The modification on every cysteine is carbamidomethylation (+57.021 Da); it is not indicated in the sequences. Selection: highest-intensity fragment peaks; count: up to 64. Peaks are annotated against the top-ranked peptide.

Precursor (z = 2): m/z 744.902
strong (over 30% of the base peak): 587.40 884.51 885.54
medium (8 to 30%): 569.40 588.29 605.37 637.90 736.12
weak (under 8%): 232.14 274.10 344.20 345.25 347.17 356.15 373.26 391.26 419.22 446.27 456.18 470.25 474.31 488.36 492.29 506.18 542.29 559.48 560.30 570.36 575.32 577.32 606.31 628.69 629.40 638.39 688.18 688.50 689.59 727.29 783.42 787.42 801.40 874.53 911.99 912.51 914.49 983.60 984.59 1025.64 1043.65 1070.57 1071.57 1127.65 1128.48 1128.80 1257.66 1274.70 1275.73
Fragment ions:
m/z 232.14: y2
m/z 344.20: b3-H2O
m/z 347.17: y3
m/z 446.27: y4
m/z 488.36: b5-H2O
m/z 575.32: y5
m/z 577.32: a6
m/z 587.40: b6-H2O
m/z 588.29: b6-H2O 13C
m/z 605.37: b6
m/z 606.31: b6 13C
m/z 637.90: y12++
m/z 736.12: prec-H2O++
m/z 783.42: b8-H2O
m/z 884.51: y8
m/z 885.54: y8 13C
m/z 983.60: y9
m/z 984.59: y9 13C
m/z 1025.64: b10-H2O
m/z 1043.65: b10
m/z 1070.57: y10
m/z 1071.57: y10 13C
m/z 1127.65: y11
m/z 1128.48: y11 13C
m/z 1274.70: y12
m/z 1275.73: y12 13C
Proposed peptide: LTFGSVPVLEVDGR
Match probability: 99%
Also possible: none
Molecular formula: C67H109N17O21 | Share of listed intensity explained: 80% | Bond coverage: 9 of 13 | Protein match: Glutathione transferase (AB1Y20_017366, A0AB34JK07) | Protein positions: 81-94 | Organism: Prymnesium parvum | Residues whose order the peaks leave open: L1-T2, P7-L9, G13-R14

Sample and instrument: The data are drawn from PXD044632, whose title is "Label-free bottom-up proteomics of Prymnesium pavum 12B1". The specimen is from Prymnesium parvum. Conditions of this sample: strain: 12B1; material: lyophilized cell pellet; extract: tryptic peptides (urea/SDS lysate). The proteins had been digested by trypsin. Instrument: Orbitrap Fusion, CID. Fragment tolerance: 0.5 m/z.